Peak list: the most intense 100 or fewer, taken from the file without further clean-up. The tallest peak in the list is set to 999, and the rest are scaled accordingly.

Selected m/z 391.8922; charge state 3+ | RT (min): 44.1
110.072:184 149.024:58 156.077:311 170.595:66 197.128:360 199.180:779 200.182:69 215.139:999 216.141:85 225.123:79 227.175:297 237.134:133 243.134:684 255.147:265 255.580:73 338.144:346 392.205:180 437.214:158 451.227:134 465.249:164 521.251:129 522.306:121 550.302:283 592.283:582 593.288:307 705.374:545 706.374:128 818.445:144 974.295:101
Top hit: LLEILAEHVH
Estimated probability: 99%
Modified residues: none; Molecular formula: C54H88N14O15; Precursor mass error: -0.5 ppm; Protein's organism: Homo sapiens; Measured neutral mass: 1172.655 Da; Stretches of unproven order: E7-H8
Fragment annotation: 215.139 int(LE-CO) | 199.180 a2 | 243.134 int(LE) | 592.283 y5 | 705.374 y6 | 338.144 int(AEH) | 156.077 y1 | 593.288 y5 M+1 | 227.175 b2 | 255.147 y2 | 110.072 imm(H) | 465.249 y8-H2O^2+ | 437.214 int(AEHV) | 818.445 y7 | 237.134 y2-H2O | 521.251 y4 | 706.374 y6 M+1 | 216.141 int(LE-CO) M+1 | 225.123 int(LE-H2O) | 200.182 a2 M+1

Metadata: Organism of origin: Homo sapiens. The fragmentation method was HCD.